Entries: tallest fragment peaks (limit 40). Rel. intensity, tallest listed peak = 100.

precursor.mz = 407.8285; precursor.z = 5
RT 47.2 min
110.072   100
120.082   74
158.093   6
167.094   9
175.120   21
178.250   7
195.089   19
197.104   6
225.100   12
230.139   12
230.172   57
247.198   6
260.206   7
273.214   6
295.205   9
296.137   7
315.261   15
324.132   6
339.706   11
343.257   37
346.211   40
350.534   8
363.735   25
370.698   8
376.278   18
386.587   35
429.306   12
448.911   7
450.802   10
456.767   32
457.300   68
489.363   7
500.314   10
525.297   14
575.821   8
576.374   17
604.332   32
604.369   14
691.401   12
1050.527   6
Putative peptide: [TMT6plex]-LNFSHGTHGEHGK[TMT6plex]R
Confidence: near certain
Chemical formula: C83[13C]8H141N27[15N]2O24
Precursor error: +7.2 ppm
Backbone bonds with an ion: 11 of 13
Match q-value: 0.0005
Protein's organism: Desulfitobacterium hafniense
Observed mass: 2034.106 Da
Order taken from the database: G9-E10, G12-K13
Fragment ions: {"110.072": "H immonium", "120.082": "F immonium", "158.093": "y(1)-NH3", "167.094": "internal HG-CO", "175.120": "y(1)", "195.089": "internal HG", "197.104": "internal SH-CO", "225.100": "internal SH", "230.172": "intact tag", "295.205": "y(3)^2", "296.137": "internal HGT", "315.261": "a(1)", "324.132": "internal HGE", "343.257": "b(1)", "350.534": "y(7)^3", "363.735": "y(4)^2", "429.306": "a(2)", "448.911": "y(10)^3", "456.767": "y(6)^2", "457.300": "b(2)", "525.297": "y(7)^2", "575.821": "y(8)^2", "576.374": "a(3)", "604.332": "y(9)^2", "604.369": "b(3)", "691.401": "b(4)"}

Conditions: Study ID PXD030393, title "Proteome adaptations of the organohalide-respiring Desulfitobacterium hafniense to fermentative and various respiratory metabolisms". The specimen is from Desulfitobacterium hafniense DCB-2. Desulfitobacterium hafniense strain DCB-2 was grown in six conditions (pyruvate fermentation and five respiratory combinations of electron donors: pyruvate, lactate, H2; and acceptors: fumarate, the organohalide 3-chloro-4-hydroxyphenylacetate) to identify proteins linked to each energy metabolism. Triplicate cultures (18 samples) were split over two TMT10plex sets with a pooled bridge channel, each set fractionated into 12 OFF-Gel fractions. The sample: strain: DCB-2; material: cells; extract: OFF-Gel peptide fraction; fraction: 12. Digestion enzyme: trypsin. Fragmentation by HCD; spectra measured on Orbitrap Fusion Lumos.